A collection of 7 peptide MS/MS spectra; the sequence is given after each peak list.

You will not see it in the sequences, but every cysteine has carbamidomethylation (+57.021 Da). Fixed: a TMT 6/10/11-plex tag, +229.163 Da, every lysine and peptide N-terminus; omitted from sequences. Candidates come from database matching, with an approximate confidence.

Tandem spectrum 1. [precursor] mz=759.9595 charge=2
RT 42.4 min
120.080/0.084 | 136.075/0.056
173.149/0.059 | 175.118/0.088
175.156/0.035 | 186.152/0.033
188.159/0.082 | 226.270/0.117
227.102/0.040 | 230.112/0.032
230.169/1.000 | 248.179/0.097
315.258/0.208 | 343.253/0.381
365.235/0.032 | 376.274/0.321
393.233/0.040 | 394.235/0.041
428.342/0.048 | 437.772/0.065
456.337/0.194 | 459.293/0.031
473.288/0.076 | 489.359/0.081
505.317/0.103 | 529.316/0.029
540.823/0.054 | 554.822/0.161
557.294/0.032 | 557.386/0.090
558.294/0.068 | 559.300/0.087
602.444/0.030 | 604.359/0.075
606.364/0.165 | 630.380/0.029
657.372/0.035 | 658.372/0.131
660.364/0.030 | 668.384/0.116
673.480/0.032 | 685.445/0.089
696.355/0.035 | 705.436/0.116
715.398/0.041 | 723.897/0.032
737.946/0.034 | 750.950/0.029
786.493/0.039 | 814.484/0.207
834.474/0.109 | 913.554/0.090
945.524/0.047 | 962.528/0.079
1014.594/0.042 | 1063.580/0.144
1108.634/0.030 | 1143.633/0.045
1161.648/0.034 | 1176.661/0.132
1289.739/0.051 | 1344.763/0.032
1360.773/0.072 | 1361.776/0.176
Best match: LLTQEVTEK
Assignment confidence: very strong, 99%
Could also be: n/a
Elemental formula: C62[13C]8H121N13[15N]2O21
Precursor error: -1.7 ppm
Intensity explained: 59%
Cleavages seen: 8 of 8
Protein match: Suppressor APC domain-containing protein 2 (SAPCD2, Q86UD0)
Precursor neutral mass: 1517.904 Da
Fragment annotation: 376.274: y1 +K, 505.317: y2 +E, 606.364: y3 +T, 705.436: y4 +V, 834.474: y5 +E, 962.528: y6 +Q, 1063.580: y7 +T, 1176.661: y8 +L, 343.253: b1 +L, 456.337: b2 +L, 557.386: b3 +T, 685.445: b4 +Q, 814.484: b5 +E, 913.554: b6 +V, 1014.594: b7 +T, 1143.633: b8 +E, 315.258: a1, 428.342: a2, 786.493: a5, 750.950: precursor-H2O++, 230.112: int. TQ, 230.169: whole tag

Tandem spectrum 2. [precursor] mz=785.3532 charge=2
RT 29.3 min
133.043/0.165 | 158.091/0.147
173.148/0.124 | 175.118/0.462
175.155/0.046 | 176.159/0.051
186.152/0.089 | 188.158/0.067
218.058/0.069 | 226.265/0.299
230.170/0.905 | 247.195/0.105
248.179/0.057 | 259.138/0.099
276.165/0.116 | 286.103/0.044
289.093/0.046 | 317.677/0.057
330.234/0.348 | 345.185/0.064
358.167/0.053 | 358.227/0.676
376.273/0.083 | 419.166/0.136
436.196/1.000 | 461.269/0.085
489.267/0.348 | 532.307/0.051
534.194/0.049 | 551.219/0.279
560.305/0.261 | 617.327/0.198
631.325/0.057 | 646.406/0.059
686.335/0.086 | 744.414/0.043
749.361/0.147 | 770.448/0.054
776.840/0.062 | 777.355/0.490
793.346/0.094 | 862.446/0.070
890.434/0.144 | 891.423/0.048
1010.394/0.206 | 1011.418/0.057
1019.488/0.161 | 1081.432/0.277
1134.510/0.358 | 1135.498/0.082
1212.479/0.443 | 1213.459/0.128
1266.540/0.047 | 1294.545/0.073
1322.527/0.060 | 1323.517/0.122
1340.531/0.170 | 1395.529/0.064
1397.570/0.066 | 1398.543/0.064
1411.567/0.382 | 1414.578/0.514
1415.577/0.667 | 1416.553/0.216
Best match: QMAGCLEDCTR
Assignment confidence: very strong, 99%
Could also be: n/a
Elemental formula: C58[13C]4H105N18[15N]O22S3
Precursor error: -1.9 ppm
Intensity explained: 66%
Cleavages seen: 10 of 10
Protein match: DNA-directed RNA polymerase, mitochondrial (POLRMT, O00411)
Precursor neutral mass: 1568.692 Da
Fragment annotation: 175.118: y1 +R, 276.165: y2 +T, 436.196: y3 +C, 551.219: y4 +D, 793.346: y6 +LE, 1010.394: y8 +GC, 1081.432: y9 +A, 1212.479: y10 +M, 358.227: b1 +Q, 489.267: b2 +M, 560.305: b3 +A, 617.327: b4 +G, 777.355: b5 +C, 890.434: b6 +L, 1019.488: b7 +E, 1134.510: b8 +D, 1294.545: b9 +C, 158.091: y1-NH3, 259.138: y2-NH3, 419.166: y3-NH3, 534.194: y4-NH3, 330.234: a1, 461.269: a2, 532.307: a3, 749.361: a5, 862.446: a6, 1266.540: a9, 776.840: precursor-NH3++, 218.058: int. GC, 289.093: int. AGC, 133.043: imm. C(cam), 230.170: whole tag

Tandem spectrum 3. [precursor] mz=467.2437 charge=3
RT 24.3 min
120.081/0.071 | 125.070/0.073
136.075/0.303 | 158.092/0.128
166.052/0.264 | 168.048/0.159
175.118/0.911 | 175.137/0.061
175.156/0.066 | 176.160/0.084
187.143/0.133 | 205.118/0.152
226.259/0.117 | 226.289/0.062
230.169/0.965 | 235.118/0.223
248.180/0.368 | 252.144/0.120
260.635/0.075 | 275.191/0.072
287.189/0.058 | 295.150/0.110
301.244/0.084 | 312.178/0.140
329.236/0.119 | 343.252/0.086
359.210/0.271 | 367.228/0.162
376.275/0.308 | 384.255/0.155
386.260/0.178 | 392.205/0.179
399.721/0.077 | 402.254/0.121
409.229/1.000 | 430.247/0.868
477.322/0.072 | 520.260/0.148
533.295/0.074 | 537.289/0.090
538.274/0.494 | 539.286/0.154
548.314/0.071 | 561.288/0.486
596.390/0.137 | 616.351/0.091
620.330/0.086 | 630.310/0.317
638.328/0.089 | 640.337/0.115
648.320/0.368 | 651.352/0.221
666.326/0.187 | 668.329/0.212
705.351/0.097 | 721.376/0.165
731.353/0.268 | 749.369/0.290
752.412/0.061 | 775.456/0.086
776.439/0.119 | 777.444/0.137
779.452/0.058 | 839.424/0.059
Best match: EAMSTIEPHR
Assignment confidence: very strong, 99%
Could also be: n/a
Elemental formula: C56[13C]4H99N16[15N]O19S
Precursor error: -2.5 ppm
Intensity explained: 63%
Cleavages seen: 9 of 9
Protein match: Lysine-specific demethylase 3A (KDM3A, Q9Y4C1)
Precursor neutral mass: 1398.709 Da
Fragment annotation: 175.118: y1 +R, 312.178: y2 +H, 409.229: y3 +P, 205.118: y3++, 538.274: y4 +E, 651.352: y5 +I, 752.412: y6 +T, 839.424: y7 +S, 359.210: b1 +E, 430.247: b2 +A, 561.288: b3 +M, 648.320: b4 +S, 749.369: b5 +T, 158.092: y1-NH3, 295.150: y2-NH3, 392.205: y3-NH3, 520.260: y4-H2O, 260.635: y4-H2O++, 630.310: b4-H2O, 731.353: b5-H2O, 402.254: a2, 533.295: a3, 620.330: a4, 721.376: a5, 235.118: int. PH, 230.169: whole tag

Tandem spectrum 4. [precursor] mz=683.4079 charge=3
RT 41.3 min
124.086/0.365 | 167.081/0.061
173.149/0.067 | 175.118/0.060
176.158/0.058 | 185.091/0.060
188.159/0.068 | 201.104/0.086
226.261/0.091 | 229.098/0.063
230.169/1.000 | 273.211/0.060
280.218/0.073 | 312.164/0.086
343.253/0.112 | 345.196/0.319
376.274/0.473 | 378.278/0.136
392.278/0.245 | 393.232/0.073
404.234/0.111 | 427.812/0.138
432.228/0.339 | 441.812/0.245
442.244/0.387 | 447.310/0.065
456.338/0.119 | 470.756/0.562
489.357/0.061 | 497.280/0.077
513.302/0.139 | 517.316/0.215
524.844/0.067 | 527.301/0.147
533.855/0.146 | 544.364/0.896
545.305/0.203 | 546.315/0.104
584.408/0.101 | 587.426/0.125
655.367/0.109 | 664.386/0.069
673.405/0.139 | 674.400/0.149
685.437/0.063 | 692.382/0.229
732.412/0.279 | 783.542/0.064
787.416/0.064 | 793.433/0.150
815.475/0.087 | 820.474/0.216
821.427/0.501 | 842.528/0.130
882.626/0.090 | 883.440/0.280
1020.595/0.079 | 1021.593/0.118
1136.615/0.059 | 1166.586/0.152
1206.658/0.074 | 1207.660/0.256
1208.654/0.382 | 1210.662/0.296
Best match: KPVVPSVPMASPAPGR
Assignment confidence: strong, 90%
Could also be: n/a
Elemental formula: C87[13C]8H160N22[15N]2O23S
Precursor error: +0.0 ppm
Intensity explained: 22%
Cleavages seen: 7 of 15
Protein match: Death-inducer obliterator 1 (DIDO1, Q9BTC0)
Precursor neutral mass: 2047.202 Da
Fragment annotation: 175.118: y1 +R, 497.280: y5, 883.440: y9, 1166.586: y12 +PSV, 587.426: b1 +K, 783.542: b3 +PV, 392.278: b3++, 882.626: b4 +V, 441.812: b4++, 533.855: b6++ +PS, 312.164: y3-NH3, 524.844: b6-H2O++, 230.169: whole tag

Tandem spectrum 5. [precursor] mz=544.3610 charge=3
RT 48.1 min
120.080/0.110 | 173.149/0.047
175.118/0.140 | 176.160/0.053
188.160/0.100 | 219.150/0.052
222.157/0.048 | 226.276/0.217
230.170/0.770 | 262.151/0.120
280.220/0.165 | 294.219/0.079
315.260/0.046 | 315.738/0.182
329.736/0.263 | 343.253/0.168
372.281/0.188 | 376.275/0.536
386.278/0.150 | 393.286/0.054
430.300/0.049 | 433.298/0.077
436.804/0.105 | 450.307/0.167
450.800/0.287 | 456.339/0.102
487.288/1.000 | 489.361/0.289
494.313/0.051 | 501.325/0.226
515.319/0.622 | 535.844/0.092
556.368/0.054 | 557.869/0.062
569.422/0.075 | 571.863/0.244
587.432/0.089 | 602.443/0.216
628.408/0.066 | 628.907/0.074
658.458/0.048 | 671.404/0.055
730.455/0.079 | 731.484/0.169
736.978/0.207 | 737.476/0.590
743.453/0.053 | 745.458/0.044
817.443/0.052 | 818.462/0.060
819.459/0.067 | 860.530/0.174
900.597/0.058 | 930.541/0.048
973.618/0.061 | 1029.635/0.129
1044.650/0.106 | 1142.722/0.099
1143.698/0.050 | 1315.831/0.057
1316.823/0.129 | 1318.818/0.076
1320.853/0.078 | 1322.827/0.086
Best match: KAIEELLK
Assignment confidence: very strong, 99%
Could also be: n/a
Elemental formula: C67[13C]12H138N13[15N]3O19
Precursor error: -1.6 ppm
Intensity explained: 45%
Cleavages seen: 7 of 7
Protein match: Protein POLR1D, isoform 2 (POLR1D, P0DPB5)
Precursor neutral mass: 1630.061 Da
Fragment annotation: 376.275: y1 +K, 489.361: y2 +L, 602.443: y3 +L, 731.484: y4 +E, 860.530: y5 +E, 973.618: y6 +I, 1044.650: y7 +A, 587.432: b1 +K, 294.219: b1++, 658.458: b2 +A, 329.736: b2++, 386.278: b3++ +I, 900.597: b4 +E, 450.800: b4++, 1029.635: b5 +E, 515.319: b5++, 1142.722: b6 +L, 571.863: b6++, 628.408: b7++ +L, 230.170: whole tag, 628.907: b7++ isotope

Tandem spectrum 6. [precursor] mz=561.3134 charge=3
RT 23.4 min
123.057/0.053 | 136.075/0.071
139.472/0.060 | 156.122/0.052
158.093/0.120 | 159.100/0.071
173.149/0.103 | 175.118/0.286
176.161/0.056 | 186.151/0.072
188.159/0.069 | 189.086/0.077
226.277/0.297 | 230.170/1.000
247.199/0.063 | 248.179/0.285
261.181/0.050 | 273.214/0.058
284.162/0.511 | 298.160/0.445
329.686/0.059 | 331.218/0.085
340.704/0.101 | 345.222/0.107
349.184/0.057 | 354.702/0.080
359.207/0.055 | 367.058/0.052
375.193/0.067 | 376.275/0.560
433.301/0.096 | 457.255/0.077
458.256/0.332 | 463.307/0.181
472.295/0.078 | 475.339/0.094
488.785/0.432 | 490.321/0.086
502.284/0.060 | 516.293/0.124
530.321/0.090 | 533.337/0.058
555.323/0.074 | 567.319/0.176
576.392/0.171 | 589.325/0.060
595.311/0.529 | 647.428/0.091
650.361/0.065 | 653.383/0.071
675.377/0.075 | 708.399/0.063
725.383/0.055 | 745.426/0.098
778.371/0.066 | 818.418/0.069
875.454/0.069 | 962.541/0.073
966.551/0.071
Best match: NNHIVAEDPSK
Assignment confidence: very strong, 98%
Could also be: n/a
Elemental formula: C67[13C]8H122N18[15N]2O23
Precursor error: -1.0 ppm
Intensity explained: 41%
Cleavages seen: 7 of 10
Protein match: Chromodomain-helicase-DNA-binding protein 7 (CHD7, Q9P2D1)
Precursor neutral mass: 1680.918 Da
Fragment annotation: 376.275: y1 +K, 463.307: y2 +S, 675.377: y4 +DP, 875.454: y6 +AE, 458.256: b2 +NN, 595.311: b3 +H, 298.160: b3++, 708.399: b4 +I, 354.702: b4++, 329.686: y4-NH3++, 567.319: a3, 230.170: whole tag

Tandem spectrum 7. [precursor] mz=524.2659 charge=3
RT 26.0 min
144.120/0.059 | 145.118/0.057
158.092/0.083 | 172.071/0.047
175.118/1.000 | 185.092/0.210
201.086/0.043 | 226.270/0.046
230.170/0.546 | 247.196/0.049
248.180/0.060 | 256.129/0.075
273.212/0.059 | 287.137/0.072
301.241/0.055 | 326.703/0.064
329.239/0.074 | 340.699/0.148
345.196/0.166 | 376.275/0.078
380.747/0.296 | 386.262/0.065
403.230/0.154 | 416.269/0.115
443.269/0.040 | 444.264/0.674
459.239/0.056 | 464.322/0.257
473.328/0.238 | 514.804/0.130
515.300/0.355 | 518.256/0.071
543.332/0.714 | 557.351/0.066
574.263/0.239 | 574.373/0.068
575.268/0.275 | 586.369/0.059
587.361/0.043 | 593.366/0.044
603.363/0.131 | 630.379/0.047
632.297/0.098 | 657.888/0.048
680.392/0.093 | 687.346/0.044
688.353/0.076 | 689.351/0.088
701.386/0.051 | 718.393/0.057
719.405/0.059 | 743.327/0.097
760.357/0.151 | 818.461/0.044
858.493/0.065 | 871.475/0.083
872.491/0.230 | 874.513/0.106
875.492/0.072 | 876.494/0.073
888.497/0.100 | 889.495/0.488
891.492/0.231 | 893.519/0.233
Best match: DVVHMQNDVER
Assignment confidence: very strong, 99%
Could also be: n/a
Elemental formula: C62[13C]4H108N19[15N]O22S
Precursor error: -0.9 ppm
Intensity explained: 43%
Cleavages seen: 9 of 10
Protein match: Lysine-specific demethylase PHF2 (PHF2, O75151)
Precursor neutral mass: 1569.776 Da
Fragment annotation: 175.118: y1 +R, 403.230: y3 +VE, 518.256: y4 +D, 632.297: y5 +N, 760.357: y6 +Q, 345.196: b1 +D, 444.264: b2 +V, 543.332: b3 +V, 680.392: b4 +H, 340.699: b4++, 158.092: y1-NH3, 287.137: y2-NH3, 743.327: y6-NH3, 416.269: a2, 230.170: whole tag

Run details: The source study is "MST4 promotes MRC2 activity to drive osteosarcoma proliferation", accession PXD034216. The specimen is from Homo sapiens. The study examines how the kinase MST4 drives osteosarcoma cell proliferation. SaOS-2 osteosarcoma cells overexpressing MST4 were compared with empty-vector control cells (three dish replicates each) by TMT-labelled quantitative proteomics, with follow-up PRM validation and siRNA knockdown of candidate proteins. Recorded for this sample: strain: SaOS-2; material: osteosarcoma cells; tmt mix: MST4 overexpression and empty vector control, three replicates each. Digested with trypsin. Mass spectrometer Orbitrap Fusion, fragmentation HCD.